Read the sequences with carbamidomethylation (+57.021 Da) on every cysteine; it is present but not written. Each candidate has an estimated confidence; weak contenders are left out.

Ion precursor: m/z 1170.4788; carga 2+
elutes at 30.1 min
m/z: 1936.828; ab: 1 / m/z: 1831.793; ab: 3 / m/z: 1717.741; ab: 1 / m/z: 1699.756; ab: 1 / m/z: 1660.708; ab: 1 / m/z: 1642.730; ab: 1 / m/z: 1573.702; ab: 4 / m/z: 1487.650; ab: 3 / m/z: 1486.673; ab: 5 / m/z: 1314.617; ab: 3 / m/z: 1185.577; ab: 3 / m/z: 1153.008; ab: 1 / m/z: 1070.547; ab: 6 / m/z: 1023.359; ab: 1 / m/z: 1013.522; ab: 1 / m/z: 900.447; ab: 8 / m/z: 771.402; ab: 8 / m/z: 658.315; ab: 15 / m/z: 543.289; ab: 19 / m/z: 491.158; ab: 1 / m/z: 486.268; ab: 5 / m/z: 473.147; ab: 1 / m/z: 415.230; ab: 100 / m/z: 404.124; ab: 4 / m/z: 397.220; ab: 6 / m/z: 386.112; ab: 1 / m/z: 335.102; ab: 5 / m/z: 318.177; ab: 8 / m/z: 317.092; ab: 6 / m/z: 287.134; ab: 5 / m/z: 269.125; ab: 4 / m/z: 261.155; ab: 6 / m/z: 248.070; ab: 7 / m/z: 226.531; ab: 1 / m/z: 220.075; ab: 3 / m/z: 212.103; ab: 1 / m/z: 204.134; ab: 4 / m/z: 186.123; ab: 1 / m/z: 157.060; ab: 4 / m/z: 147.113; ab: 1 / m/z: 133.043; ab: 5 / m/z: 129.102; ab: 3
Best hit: CSSSSGGGSSGDEDGLELDGAPGGGK
Match confidence: 0.99
Molecular formula: C89H142N28O44S | Share of listed intensity explained: 90% | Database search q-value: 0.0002 | Protein: Protein RCC2 (RCC2, Q9P258) | Neutral mass: 2338.943 Da
Peak assignments:
- y5, 415.230
- y7, 543.289
- y8, 658.315
- y9, 771.402
- y10, 900.447
- y4, 318.177
- b2, 248.070
- y3, 261.155
- b3-H2O, 317.092
- y12, 1070.547
- y6, 486.268
- y16, 1486.673
- a1, 133.043
- b3, 335.102
- b4-H2O, 404.124
- int(PGGG), 269.125
- y2, 204.134
- y17, 1573.702
- y21, 1831.793
- a2, 220.075
- y13, 1185.577
- y1-H2O, 129.102
- y14, 1314.617
- y1, 147.113
- y19, 1717.741
- int(PGG), 212.103
- y2-H2O, 186.123
- b5-H2O, 491.158
- y18-H2O, 1642.730
- y19-H2O, 1699.756
- y11, 1013.522

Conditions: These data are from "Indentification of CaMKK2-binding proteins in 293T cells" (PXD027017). The biological material was derived from Homo sapiens. The sample: strain: HEK293T; material: cells; genotype: Flag empty vector; treatment: pull-down control (Flag empty vector); extract: anti-Flag immunoprecipitate. The protein sample was treated with trypsin for digestion. The spectra come from Q Exactive, and fragmentation was by HCD.